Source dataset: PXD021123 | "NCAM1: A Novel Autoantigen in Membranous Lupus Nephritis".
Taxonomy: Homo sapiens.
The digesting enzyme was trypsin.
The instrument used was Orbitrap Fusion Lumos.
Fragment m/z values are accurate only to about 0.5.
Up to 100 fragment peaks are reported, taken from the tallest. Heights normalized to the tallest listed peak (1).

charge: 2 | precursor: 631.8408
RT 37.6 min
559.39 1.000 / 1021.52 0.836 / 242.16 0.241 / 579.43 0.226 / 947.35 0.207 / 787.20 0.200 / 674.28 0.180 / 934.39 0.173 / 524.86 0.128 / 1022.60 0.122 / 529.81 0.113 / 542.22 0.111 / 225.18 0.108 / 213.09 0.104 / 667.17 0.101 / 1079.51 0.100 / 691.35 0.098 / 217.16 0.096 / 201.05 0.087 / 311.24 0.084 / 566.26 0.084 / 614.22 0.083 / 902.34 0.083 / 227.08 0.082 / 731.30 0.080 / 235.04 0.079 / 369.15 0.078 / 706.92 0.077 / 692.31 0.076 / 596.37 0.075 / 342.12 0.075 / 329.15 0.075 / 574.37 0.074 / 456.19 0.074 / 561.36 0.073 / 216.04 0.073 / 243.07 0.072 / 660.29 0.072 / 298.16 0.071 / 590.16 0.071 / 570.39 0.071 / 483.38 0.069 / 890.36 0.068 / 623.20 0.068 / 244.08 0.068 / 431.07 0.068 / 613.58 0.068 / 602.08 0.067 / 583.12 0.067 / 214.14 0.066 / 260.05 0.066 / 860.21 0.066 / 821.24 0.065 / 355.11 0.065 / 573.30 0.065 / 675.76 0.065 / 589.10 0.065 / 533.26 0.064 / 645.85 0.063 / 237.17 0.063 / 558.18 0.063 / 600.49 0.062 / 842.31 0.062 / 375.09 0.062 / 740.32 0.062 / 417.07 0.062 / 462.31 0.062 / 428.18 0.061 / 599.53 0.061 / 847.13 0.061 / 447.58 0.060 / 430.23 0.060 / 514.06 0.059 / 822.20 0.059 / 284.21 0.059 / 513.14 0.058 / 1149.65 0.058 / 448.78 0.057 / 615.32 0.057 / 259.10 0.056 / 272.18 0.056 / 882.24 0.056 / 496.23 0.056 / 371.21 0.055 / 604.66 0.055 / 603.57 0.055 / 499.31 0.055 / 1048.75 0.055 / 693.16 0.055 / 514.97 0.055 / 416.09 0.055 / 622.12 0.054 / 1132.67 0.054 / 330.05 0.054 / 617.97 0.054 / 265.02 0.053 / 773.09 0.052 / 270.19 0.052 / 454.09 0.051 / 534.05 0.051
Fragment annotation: {"y3 +VTR": 375.09, "y4 +S": 462.31, "y5 +P": 559.39, "y6 +D": 674.28, "y7 +L": 787.20, "y8 +F": 934.39, "y9 +S": 1021.52, "y10 +Q": 1149.65, "b2 +LQ": 242.16, "b3 +S": 329.15, "y2-NH3": 259.10, "y5-NH3": 542.22, "y10-H2O++": 566.26, "b2-NH3": 225.18, "b3-H2O": 311.24, "y9 iso1": 1022.60}
Peptide call: LQSFLDPSVTR - 0.99
Modified residues: none
Chemical formula: C56H91N15O18
Calculated monoisotopic mass: 1261.6667 Da
Mass error: +0.3 ppm
Explained intensity: 37%
Measured neutral mass: 1261.667 Da